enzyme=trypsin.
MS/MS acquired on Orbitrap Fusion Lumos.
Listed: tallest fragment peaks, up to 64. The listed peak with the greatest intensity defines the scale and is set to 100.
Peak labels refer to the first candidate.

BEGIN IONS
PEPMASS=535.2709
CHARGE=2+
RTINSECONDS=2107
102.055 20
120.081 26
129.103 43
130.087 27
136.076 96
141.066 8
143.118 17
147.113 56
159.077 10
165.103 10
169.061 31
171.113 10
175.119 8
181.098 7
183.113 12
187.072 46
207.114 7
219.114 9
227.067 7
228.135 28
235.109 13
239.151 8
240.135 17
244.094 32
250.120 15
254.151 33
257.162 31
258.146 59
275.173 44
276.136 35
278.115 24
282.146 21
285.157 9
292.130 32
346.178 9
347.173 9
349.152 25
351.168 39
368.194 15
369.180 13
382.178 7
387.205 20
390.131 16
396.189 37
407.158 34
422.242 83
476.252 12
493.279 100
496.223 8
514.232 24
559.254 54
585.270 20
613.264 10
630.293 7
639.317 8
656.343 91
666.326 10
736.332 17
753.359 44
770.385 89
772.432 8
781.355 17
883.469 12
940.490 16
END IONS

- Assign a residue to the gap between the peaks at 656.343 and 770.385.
  Taking the difference yields 114.042, in agreement with asparagine (N), residue mass 114.043.

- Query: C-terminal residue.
  Lysine, written K.

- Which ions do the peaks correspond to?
  102.055 is a1; 120.081 is immonium F; 129.103 is y1-18; 130.087 is y1-17; 136.076 is immonium Y; 143.118 is internal-GL-28; 147.113 is y1; 159.077 is a2; 169.061 is b2-18; 171.113 is internal-GL; 187.072 is b2; 207.114 is internal-YA-28; 219.114 is internal-AF; 228.135 is internal-LN; 235.109 is internal-YA; 250.120 is internal-NY-28; 257.162 is y2-18; 258.146 is y2-17; 275.173 is y2; 276.136 is internal-FQ; 278.115 is internal-NY; 282.146 is b3-18; 285.157 is internal-GLN; 347.173 is internal-AFQ; 349.152 is internal-NYA; 382.178 is internal-YAF; 396.189 is b4-18; 422.242 is y3; 476.252 is y4-17; 493.279 is y4; 496.223 is internal-NYAF; 559.254 is b5-18; 630.293 is b6-18; 639.317 is y5-17; 656.343 is y5; 753.359 is y6-17; 770.385 is y6; 883.469 is y7; 940.490 is y8

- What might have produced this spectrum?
  1. EGLNYAFQK	0.99